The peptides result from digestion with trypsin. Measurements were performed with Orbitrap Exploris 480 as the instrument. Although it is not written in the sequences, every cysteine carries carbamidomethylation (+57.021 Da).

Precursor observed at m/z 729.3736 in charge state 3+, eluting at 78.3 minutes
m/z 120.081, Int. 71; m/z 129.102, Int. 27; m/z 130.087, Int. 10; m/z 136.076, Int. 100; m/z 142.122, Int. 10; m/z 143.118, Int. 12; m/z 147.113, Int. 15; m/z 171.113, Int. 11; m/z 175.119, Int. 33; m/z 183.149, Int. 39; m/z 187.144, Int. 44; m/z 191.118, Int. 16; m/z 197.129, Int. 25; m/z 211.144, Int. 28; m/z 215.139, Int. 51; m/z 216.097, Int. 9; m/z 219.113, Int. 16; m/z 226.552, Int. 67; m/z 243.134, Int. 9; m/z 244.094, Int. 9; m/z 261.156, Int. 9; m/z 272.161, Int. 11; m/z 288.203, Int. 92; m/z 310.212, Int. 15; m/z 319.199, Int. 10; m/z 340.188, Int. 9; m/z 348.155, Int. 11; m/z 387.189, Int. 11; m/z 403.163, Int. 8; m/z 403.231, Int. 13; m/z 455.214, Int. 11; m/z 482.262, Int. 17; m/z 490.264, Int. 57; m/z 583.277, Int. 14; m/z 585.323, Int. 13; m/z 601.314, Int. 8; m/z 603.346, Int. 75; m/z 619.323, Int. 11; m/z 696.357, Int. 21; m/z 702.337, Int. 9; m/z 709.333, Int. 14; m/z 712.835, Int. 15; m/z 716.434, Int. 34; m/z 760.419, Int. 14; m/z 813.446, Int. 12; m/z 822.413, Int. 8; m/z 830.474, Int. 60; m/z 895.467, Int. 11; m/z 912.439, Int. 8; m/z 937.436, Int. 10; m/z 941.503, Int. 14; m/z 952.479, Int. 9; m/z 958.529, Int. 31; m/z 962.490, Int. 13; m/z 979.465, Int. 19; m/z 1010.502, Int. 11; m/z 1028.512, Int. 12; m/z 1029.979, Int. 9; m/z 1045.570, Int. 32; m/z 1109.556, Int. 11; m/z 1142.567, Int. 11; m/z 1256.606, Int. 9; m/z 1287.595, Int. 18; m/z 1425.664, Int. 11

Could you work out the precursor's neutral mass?
Using (m/z − 1.00728) × 3, the mass is 2185.099 Da.

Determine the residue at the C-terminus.
Arginine, i.e. R.

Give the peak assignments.
175.12: y1; 288.20: y2; 403.23: y3; 490.26: y4; 603.35: y5; 716.43: y6; 830.47: y7; 958.53: y8; 1045.57: y9; 215.14: b2; 601.31: b6; 813.45: y7-NH3; 941.50: y8-NH3; 1142.57: y10-NH3; 1256.61: y11-NH3; 1028.51: y20-NH3 2+; 197.13: b2-H2O; 310.21: b3-H2O; 895.47: b10-H2O; 187.14: a2; 143.12: internal IG-CO; 171.11: internal IG; 216.10: internal SQ; 272.16: internal TIG; 387.19: internal IGTD

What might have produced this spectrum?
ITIGTDGPASNNSQNLLSDLR, high, 99%

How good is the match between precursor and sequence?
A theoretical m/z of 729.3731 puts the error at +0.7 ppm.